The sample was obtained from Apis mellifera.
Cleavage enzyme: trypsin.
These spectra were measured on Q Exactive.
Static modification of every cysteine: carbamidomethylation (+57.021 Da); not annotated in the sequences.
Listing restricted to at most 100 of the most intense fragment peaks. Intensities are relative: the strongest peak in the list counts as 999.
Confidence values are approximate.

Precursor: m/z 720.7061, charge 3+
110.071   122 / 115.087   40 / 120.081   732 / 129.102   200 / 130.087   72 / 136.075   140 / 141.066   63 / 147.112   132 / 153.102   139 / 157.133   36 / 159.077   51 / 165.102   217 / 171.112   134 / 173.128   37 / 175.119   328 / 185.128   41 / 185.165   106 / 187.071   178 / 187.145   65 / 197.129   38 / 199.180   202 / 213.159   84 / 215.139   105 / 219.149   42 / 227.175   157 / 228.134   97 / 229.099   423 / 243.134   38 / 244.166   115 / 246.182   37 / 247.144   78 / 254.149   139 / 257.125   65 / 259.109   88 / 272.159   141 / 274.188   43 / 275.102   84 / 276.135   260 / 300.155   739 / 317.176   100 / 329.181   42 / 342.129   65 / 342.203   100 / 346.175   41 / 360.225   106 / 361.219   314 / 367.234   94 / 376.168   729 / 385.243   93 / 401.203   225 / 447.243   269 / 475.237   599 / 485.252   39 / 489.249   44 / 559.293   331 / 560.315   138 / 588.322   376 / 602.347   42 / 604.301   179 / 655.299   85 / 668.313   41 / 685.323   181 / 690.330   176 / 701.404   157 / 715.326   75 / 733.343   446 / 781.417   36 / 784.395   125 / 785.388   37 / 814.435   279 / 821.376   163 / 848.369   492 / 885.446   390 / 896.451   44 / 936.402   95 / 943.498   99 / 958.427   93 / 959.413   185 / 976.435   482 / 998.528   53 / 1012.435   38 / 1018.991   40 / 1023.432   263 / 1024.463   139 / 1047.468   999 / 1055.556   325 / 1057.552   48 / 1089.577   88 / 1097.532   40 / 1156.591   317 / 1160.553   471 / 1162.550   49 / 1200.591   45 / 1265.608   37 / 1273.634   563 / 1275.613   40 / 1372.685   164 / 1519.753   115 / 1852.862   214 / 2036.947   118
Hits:
* ADLIPMFVILAQDEQDSVR, probability 99%
Molecular formula: C95H154N24O31S
Calculated monoisotopic mass: 2159.0933 Da
Matched intensity: 51%
Bonds covered: 14 of 18
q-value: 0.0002
Taxon: Apis mellifera
Neutral mass: 2159.096 Da
Assigned peaks: 120.081 -> immonium F; 159.077 -> a2; 175.119 -> y1; 187.071 -> b2; 272.159 -> a3; 274.188 -> y2; 300.155 -> b3; 342.203 -> internal-DLI; 360.225 -> internal-FVI; 361.219 -> y3; 376.168 -> internal-PMF; 475.237 -> internal-PMFV; 489.249 -> internal-IPMF; 588.322 -> internal-PMFVI; 604.301 -> y5; 701.404 -> internal-PMFVIL; 715.326 -> y6-H2O; 733.343 -> y6; 848.369 -> y7; 958.427 -> y8-H2O; 959.413 -> y8-NH3; 976.435 -> y8; 1047.468 -> y9; 1160.553 -> y10; 1273.634 -> y11; 1372.685 -> y12; 1519.753 -> y13
Apparently also in the isolation window: DGAGPSGLLQQISDMMGAQGAR, charge 3, m/z 720.68; its peaks: 559.293 -> y6; 655.299 -> b8; 690.330 -> y7; 821.376 -> y8; 896.451 -> b10; 936.402 -> y9; 1023.432 -> y10